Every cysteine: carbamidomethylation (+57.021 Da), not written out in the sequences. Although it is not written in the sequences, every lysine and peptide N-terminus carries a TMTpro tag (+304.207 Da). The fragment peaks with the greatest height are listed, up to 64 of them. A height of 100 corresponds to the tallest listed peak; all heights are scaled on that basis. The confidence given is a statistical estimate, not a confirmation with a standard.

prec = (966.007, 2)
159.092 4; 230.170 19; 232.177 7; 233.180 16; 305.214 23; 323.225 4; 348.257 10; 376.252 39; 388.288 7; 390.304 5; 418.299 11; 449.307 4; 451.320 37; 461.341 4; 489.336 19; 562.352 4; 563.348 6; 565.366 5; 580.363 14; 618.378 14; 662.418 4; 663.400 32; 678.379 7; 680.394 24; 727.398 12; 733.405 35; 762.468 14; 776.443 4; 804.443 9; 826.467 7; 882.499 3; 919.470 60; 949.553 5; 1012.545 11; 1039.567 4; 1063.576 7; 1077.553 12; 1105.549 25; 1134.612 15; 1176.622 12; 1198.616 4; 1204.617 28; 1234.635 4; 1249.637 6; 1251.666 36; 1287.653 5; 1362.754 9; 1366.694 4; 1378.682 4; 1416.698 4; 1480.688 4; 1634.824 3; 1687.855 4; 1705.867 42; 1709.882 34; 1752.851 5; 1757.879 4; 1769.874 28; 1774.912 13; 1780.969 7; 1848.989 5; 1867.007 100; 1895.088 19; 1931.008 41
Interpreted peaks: y1 = 451.320 | y2 = 580.363 | y3 = 727.398 | y4 = 826.467 | y5 = 1012.545 | y7 = 1198.616 | b1 = 376.252 | b2 = 489.336 | b3 = 618.378 | b4 = 733.405 | b5 = 804.443 | b6 = 919.470 | b7 = 1105.549 | b8 = 1204.617 | b10 = 1480.688 | y2-H2O = 562.352 | y3-CH4SO = 663.400 | y4-CH4SO = 762.468 | y6-CH4SO = 1063.576 | y7-CH4SO = 1134.612 | y8-CH4SO = 1249.637 | y9-CH4SO = 1378.682 | b9-CH4SO = 1287.653 | b10-CH4SO = 1416.698 | a1 = 348.257 | a2 = 461.341 | a5 = 776.443 | a7 = 1077.553 | a8 = 1176.622 | prec = 1931.008 | imm. W = 159.092 | intact tag = 305.214
Proposed sequence: AIEDADWVM[+15.9949]EK - 99%
Chemical formula: C73[13C]14H137N15[15N]4O27S
Intensity explained: 54%
Neutral mass: 1929.999 Da

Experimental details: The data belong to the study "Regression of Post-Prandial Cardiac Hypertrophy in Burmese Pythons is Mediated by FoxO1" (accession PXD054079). Biological source: Python bivittatus. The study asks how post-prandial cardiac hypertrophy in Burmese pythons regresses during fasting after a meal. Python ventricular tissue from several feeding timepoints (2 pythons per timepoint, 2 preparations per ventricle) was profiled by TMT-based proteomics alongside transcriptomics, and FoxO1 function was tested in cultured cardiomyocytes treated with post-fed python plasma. Recorded for this sample: material: heart ventricle tissue; mixed: pooled feeding timepoints (TMT multiplex). Digestion protease: trypsin. Note that the instrument was Q Exactive HF-X. The software merged each recognised isotope cluster into one peak at charge 1.